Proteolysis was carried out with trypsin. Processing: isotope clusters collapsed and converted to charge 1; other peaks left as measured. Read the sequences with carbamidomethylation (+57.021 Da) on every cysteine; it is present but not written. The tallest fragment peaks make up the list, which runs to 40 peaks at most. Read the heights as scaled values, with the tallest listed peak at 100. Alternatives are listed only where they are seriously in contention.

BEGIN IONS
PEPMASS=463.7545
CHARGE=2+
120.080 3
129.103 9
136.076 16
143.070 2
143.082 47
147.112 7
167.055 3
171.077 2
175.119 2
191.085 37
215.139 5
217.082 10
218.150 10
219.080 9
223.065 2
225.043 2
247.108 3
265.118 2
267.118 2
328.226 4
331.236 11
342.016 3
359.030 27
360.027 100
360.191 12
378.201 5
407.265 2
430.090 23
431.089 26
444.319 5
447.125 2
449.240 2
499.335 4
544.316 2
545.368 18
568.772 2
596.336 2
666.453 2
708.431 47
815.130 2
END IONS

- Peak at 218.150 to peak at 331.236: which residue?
  For a gap of 113.086, the match is leucine or isoleucine (L/I), with residue mass 113.084.

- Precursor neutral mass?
  From (m/z − 1.00728) × 2 we get 925.494 Da.

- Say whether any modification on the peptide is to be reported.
  The answer is no.

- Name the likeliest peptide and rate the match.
  SMYTILAK
ID confidence: 0.99

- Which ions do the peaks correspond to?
  147.112 y(1), 218.150 y(2), 331.236 y(3), 444.319 y(4), 545.368 y(5), 708.431 y(6), 219.080 b(2), 129.103 y(1)-H2O, 191.085 a(2), 328.226 internal-TIL, 360.191 internal-YTI-H2O, 378.201 internal-YTI, 136.076 imm(Y)

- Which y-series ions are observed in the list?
  y1, y2, y3, y4, y5 and y6.

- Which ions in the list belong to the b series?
  b2.